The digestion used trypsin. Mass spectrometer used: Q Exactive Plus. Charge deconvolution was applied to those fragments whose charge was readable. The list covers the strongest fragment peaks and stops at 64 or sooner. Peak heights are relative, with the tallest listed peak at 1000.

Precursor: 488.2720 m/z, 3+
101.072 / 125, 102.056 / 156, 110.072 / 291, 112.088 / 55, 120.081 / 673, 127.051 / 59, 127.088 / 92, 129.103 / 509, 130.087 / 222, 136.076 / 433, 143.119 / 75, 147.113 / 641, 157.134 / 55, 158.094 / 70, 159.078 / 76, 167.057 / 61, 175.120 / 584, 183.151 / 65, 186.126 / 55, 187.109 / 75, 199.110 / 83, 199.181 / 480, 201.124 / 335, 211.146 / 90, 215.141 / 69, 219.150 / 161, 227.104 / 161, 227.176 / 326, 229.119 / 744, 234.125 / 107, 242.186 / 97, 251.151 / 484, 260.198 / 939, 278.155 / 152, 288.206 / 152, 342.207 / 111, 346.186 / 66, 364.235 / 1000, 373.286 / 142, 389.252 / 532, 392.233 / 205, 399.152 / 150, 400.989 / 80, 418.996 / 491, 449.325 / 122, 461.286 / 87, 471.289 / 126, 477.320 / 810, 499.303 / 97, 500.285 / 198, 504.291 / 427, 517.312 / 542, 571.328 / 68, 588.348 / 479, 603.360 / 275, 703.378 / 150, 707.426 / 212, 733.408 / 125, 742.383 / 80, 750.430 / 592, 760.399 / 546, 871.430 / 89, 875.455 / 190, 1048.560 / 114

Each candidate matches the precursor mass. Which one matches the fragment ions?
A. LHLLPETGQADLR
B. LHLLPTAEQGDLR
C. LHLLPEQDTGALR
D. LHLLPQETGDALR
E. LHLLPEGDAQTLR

Which one? E, LHLLPEGDAQTLR. Count the b and y ions that match: 6 for A, 5 for B, 7 for C, 5 for D and 10 for E.

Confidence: 99%
Assignments: 101.072 [immonium Q] | 102.056 [immonium E] | 110.072 [immonium H] | 112.088 [immonium R-NH3] | 158.094 [y1-NH3+] | 175.120 [y1+] | 186.126 [y3-H2O++] | 251.151 [b2+] | 288.206 [y2+] | 364.235 [b3+] | 389.252 [y3+] | 399.152 [PEGD internal] | 449.325 [a4+] | 461.286 [HLLP internal] | 477.320 [b4+] | 499.303 [y4-H2O+] | 500.285 [y4-NH3+] | 517.312 [y4+] | 571.328 [y5-NH3+] | 588.348 [y5+] | 703.378 [y6+] | 742.383 [y7-H2O+] | 760.399 [y7+] | 871.430 [y8-H2O+]